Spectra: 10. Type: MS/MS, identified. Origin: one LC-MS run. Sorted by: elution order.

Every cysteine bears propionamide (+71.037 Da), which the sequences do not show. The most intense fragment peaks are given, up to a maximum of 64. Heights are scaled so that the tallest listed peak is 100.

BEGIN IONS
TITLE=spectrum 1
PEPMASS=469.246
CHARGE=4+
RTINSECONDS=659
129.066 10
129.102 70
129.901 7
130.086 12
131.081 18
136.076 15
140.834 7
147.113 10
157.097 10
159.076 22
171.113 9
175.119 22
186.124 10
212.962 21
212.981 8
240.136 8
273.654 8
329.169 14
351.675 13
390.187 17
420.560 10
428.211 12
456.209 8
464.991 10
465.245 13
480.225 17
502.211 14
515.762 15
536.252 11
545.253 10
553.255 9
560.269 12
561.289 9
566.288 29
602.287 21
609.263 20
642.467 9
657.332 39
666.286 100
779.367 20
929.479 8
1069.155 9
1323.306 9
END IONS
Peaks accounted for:
- 175.119: y1+
- 560.269: y5+
- 657.332: y6+
- 329.169: y6++
- 929.479: y9+
- 465.245: y9++
- 515.762: y10++
- 566.288: y11++
- 420.560: y12+++
- 502.211: b4+
- 240.136: b2-H2O+
- 464.991: p-NH3++++
Possible peptides:
- KEEDIKTTSGKPGDNVR - 99%
Formula: C77H132N24O30
Explained intensity: 27%
Another precursor seems to contribute: SAIGEGM[+15.9949]TR, charge 2, m/z 469.22; its peaks: b2+ 159.076, y4+ 480.225, y5+ 609.263, y6+ 666.286, y7+ 779.367

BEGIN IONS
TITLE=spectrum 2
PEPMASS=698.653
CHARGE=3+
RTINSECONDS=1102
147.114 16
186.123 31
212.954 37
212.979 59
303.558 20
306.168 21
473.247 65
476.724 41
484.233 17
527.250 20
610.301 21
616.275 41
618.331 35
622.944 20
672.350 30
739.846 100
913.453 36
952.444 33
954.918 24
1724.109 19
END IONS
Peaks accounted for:
- 473.247: y4+
- 610.301: y5+
- 952.444: y8+
- 476.724: y8++
- 739.846: y13++
- 954.918: y16++
- 186.123: b2+
- 616.275: b5+
Possible peptides:
- GKEWDPKDGEPCAHPNSR - 90%
Formula: C88H132N28O30S
Explained intensity: 52%

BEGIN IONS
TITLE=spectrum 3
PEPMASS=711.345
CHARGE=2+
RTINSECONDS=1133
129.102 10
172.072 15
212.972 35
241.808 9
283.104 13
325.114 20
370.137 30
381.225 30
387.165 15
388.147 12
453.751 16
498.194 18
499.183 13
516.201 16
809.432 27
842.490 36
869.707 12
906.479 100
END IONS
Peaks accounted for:
- 381.225: y3+
- 809.432: y7+
- 906.479: y8+
- 453.751: y8++
- 388.147: b4+
- 516.201: b5+
- 129.102: y1-H2O+
- 842.490: y8-CH4SO+
- 370.137: b4-H2O+
- 498.194: b5-H2O+
- 499.183: b5-NH3+
- 172.072: int GN
- 387.165: int SGNQ
Possible peptides:
- ESGNQPPAM[+15.9949]LPHK - 90%
Formula: C60H96N18O20S
Explained intensity: 79%

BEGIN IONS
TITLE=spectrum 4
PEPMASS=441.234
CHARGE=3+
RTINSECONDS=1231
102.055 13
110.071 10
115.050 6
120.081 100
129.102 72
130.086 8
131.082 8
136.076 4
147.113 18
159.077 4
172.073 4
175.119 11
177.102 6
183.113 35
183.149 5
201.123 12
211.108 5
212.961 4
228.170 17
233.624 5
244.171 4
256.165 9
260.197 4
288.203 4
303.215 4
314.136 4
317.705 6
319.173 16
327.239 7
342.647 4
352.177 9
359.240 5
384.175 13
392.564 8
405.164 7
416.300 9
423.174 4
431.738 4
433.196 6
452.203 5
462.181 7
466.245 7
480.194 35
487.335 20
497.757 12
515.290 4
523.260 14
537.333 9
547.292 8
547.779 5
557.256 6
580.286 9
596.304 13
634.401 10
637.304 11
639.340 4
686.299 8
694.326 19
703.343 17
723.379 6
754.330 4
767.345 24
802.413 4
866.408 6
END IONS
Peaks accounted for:
- 147.113: y1+
- 523.260: y4+
- 767.345: y6+
- 384.175: y6++
- 866.408: y7+
- 497.757: y8++
- 547.292: y9++
- 129.102: y1-H2O+
- 130.086: y1-NH3+
- 703.343: y6-CH4SO+
- 352.177: y6-CH4SO++
- 802.413: y7-CH4SO+
- 515.290: y9-CH4SO++
- 211.108: b2-H2O+
- 102.055: a1+
- 201.123: a2+
- 327.239: int VVK
Possible peptides:
- EVVKVPM[+15.9949]M[+15.9949]QTK - 99%
Formula: C56H100N14O18S2
Explained intensity: 33%
Another precursor seems to contribute: HGGGGGGFGGGGFGSR, charge 3, m/z 440.87; its peaks: y1+ 175.119, y3+ 319.173, b6+ 423.174, b7+ 480.194, y6+ 580.286, y7+ 637.304, y8+ 694.326

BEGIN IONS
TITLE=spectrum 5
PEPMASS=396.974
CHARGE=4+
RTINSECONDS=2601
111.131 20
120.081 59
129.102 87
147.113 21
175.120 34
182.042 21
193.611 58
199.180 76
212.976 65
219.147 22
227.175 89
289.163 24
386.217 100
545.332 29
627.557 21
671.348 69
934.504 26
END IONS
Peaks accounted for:
- 175.120: y1+
- 289.163: y2+
- 386.217: y3+
- 193.611: y3++
- 671.348: y6+
- 227.175: b2+
- 199.180: a2+
- 120.081: imm. F
Possible peptides:
- LIVPSEFKPTSPNR - 90%
Formula: C72H117N19O21
Explained intensity: 62%

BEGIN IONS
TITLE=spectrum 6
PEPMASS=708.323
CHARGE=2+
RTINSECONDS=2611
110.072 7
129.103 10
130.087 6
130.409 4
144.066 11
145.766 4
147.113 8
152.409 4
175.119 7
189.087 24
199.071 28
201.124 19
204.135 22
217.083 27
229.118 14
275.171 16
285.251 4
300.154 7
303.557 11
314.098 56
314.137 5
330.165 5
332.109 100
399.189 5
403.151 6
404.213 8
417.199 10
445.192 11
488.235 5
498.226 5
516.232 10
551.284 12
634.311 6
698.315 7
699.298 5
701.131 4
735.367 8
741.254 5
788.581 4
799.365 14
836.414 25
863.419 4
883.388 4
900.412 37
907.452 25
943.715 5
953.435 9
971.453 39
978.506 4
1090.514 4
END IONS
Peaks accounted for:
- 147.113: y1+
- 204.135: y2+
- 275.171: y3+
- 404.213: y4+
- 551.284: y5+
- 698.315: y6+
- 799.365: y7+
- 900.412: y8+
- 971.453: y9+
- 217.083: b2+
- 332.109: b3+
- 445.192: b4+
- 516.232: b5+
- 129.103: y1-H2O+
- 130.087: y1-NH3+
- 735.367: y7-CH4SO+
- 836.414: y8-CH4SO+
- 883.388: y8-NH3+
- 907.452: y9-CH4SO+
- 953.435: y9-H2O+
- 199.071: b2-H2O+
- 314.098: b3-H2O+
- 498.226: b5-H2O+
- 189.087: a2+
- 417.199: a4+
- 488.235: a5+
- 201.124: int DL-CO
- 229.118: int DL
- 300.154: int DLA
- 330.165: int TDL
Possible peptides:
- DTDLATTM[+15.9949]FEAGK - 99%
Formula: C59H94N14O24S
Explained intensity: 84%

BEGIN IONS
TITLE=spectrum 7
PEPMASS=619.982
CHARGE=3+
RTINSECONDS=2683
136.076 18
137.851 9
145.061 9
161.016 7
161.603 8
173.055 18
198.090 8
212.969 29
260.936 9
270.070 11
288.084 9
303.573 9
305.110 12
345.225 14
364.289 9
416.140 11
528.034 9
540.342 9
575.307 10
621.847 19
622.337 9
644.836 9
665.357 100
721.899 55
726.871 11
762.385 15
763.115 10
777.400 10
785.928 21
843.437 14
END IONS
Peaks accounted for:
- 345.225: y3+
- 575.307: y5+
- 621.847: y11++
- 665.357: y12++
- 721.899: y13++
- 785.928: y14++
- 843.437: y15++
- 173.055: b2+
- 288.084: b3+
- 416.140: b4+
- 270.070: b3-H2O+
- 145.061: a2+
Possible peptides:
- DGDQLSARPTLETEGLR - 90%
Formula: C76H128N24O30
Explained intensity: 59%

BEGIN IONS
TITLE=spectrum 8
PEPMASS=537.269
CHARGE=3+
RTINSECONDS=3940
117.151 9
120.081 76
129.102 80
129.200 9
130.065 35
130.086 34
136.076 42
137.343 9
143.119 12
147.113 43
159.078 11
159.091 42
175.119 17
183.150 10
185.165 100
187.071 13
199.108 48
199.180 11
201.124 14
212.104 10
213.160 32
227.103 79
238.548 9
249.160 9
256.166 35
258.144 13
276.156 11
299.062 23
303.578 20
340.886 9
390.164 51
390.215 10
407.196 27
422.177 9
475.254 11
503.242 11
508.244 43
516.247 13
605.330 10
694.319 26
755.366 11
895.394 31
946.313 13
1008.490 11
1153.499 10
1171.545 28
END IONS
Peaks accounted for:
- 147.113: y1+
- 276.156: y2+
- 407.196: y3+
- 508.244: y4+
- 694.319: y5+
- 895.394: y7+
- 1008.490: y8+
- 1171.545: y9+
- 213.160: b2+
- 129.102: y1-H2O+
- 130.086: y1-NH3+
- 258.144: y2-H2O+
- 390.164: y3-NH3+
- 185.165: a2+
- 199.108: int PE-CO
- 201.124: int LS
- 227.103: int PE
- 136.076: imm. Y
- 159.091: imm. W
Possible peptides:
- VLPEYLSNWTMEK - 99%
Formula: C74H112N16O22S
Explained intensity: 64%

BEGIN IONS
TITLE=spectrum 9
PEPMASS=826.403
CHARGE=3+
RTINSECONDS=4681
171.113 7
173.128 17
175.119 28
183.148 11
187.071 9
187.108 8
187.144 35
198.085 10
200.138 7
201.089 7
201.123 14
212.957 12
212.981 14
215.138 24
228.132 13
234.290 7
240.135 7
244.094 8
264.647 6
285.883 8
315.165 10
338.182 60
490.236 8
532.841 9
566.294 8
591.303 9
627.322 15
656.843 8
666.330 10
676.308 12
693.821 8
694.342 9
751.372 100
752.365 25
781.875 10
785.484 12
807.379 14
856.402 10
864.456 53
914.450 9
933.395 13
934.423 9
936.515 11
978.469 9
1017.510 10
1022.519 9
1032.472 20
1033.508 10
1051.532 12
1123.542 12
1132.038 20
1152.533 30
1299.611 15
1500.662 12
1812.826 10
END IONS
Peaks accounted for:
- 175.119: y1+
- 338.182: y2+
- 566.294: y4+
- 694.342: y5+
- 751.372: y6+
- 864.456: y7+
- 1132.038: y19++
- 215.138: b2+
- 1152.533: b10+
- 1299.611: b11+
- 693.821: b12++
- 1500.662: b13+
- 807.379: b14++
- 1123.542: y19-NH3++
- 187.144: a2+
- 171.113: int IG
- 187.071: int DA
- 200.138: int NL-CO
- 228.132: int NL
- 315.165: int SNL
Possible peptides:
- TLTSFERDAMFSNLIGQLDYR - 90%
Formula: C109H169N29O35S
Explained intensity: 56%

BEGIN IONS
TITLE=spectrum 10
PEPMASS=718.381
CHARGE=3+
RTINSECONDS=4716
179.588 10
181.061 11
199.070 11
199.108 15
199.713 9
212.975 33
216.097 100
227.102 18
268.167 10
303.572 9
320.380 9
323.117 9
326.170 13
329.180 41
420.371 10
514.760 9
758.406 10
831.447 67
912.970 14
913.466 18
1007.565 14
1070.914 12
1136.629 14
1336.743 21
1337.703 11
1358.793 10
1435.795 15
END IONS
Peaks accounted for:
- 1007.565: y8+
- 1336.743: y11+
- 1435.795: y12+
- 831.447: y14++
- 912.970: y15++
- 216.097: b2+
- 329.180: b3+
- 199.070: b2-NH3+
- 199.108: int PE-CO
- 227.102: int PE
- 326.170: int PEV
- 913.466: y15++ M+1
Possible peptides:
- SQLYPEVSLEEFRPFLAK - 90%
Formula: C101H153N23O29
Explained intensity: 66%

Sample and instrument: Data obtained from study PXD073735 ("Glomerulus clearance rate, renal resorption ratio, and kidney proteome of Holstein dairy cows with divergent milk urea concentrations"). The material is from Bos taurus. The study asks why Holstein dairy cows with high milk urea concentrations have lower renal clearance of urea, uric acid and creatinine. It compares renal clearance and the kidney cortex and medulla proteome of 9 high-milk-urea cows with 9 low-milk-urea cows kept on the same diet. Conditions of this sample: strain: German Holstein; material: kidney cortex and medulla; medium: total mixed ration, 15% crude protein. The peptides result from digestion with trypsin. Measured on Q Exactive HF.